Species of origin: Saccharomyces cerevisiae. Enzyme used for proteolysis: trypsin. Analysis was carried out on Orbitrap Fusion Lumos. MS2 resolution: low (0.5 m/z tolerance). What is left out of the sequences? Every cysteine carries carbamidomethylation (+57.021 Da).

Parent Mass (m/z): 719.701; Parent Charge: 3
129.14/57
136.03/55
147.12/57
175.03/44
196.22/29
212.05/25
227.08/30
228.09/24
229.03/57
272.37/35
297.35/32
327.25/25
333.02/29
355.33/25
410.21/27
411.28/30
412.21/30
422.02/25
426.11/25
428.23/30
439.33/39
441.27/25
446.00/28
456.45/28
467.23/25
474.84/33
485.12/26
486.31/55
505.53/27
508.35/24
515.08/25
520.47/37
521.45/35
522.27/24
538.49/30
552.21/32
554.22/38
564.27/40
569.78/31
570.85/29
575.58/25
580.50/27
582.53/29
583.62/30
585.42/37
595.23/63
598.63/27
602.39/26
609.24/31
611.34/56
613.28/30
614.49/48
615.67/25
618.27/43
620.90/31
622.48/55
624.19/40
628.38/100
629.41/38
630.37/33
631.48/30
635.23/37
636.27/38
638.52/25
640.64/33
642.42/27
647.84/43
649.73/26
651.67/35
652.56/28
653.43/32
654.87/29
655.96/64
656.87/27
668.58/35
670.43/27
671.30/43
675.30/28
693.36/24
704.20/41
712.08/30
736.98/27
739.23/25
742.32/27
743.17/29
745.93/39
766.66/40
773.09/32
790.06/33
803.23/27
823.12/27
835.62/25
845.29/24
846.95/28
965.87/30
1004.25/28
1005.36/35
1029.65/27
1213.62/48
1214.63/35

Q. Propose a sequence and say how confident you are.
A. INNNIT[+79.9663]PPPSSSLNPGAAGKK
How sure: 98%

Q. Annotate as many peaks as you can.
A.
129.14,y1-18
147.12,y1
428.23,y9^2+ or a4
628.38,y7
629.41,y7 iso1
651.67,b12^2+
655.96,y14^2+
704.20,y15^2+
742.32,y8
965.87,y19^2+
1029.65,y11
1213.62,y13
1214.63,y13 iso1

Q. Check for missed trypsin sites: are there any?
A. 1 in total, after K20.